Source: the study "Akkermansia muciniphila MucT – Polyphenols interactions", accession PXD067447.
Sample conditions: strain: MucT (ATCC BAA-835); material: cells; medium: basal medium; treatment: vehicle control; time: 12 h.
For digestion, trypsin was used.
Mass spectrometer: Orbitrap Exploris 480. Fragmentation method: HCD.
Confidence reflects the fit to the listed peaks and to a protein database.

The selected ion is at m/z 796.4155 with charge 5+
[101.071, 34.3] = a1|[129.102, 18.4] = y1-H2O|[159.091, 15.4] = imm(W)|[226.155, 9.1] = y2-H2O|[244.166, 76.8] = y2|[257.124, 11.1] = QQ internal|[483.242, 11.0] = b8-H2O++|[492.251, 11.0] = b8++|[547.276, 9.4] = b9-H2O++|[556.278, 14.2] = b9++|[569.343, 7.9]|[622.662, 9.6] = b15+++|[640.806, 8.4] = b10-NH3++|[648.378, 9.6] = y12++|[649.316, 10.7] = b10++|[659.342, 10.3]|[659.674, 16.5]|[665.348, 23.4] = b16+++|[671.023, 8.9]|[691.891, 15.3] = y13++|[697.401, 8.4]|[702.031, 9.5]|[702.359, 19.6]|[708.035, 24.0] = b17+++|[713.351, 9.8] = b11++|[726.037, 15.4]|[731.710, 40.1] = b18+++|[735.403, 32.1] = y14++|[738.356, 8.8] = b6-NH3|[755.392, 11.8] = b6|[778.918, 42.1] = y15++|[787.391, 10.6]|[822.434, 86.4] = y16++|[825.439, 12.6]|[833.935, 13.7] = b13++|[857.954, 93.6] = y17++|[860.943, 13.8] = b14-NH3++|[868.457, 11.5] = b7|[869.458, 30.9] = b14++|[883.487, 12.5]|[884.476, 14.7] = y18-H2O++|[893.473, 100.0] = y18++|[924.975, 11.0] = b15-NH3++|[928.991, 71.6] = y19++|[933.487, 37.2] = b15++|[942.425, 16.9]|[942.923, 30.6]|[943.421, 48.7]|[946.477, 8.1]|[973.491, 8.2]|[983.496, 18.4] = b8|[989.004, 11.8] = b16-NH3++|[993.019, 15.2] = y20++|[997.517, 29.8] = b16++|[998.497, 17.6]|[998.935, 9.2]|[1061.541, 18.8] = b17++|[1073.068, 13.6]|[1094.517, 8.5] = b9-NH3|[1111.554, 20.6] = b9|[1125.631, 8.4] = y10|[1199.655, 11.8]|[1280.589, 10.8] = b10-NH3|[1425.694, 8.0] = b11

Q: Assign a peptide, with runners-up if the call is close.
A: QLNRENLDQWQKLAQQQAAASSSSGLELERPASVPK
Posterior probability: 0.99
Alternatives: n/a

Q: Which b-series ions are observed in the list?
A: b6, b7, b8, b9, b10, b11, b13, b14, b15, b16, b17 and b18.